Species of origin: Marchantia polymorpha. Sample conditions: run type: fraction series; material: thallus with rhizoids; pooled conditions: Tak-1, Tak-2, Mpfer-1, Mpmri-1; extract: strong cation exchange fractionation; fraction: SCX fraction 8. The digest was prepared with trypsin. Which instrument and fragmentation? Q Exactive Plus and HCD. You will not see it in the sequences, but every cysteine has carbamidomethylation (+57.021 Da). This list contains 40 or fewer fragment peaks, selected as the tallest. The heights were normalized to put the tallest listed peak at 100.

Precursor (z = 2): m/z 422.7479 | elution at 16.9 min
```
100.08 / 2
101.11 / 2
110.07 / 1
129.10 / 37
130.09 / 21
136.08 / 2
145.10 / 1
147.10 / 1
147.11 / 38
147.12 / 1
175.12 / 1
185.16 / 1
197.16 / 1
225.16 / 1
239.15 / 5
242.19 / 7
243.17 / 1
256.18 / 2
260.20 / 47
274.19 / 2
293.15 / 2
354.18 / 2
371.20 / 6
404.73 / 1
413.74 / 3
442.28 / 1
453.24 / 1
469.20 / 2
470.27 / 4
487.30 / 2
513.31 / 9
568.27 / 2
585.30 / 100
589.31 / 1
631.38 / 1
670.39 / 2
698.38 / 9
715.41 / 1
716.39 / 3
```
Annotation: [(147.11, "y1"), (260.20, "y2"), (589.31, "y5"), (256.18, "b2"), (371.20, "b3"), (470.27, "b4"), (585.30, "b5"), (293.15, "b5^2+"), (698.38, "b6"), (129.10, "y1-H2O"), (130.09, "y1-NH3"), (242.19, "y2-H2O"), (243.17, "y2-NH3"), (239.15, "b2-NH3"), (354.18, "b3-NH3"), (568.27, "b5-NH3"), (442.28, "a4"), (670.39, "a6"), (413.74, "prec-H2O^2+"), (101.11, "imm K")]
Leading candidate: VRDVDLK (confidence 99%)
Theoretical neutral mass: 843.4814 Da
Intensity explained: 89%
Backbone bonds with an ion: 5 of 6
Species: Marchantia polymorpha
Precursor neutral mass: 843.481 Da
Order taken from the database: V1-R2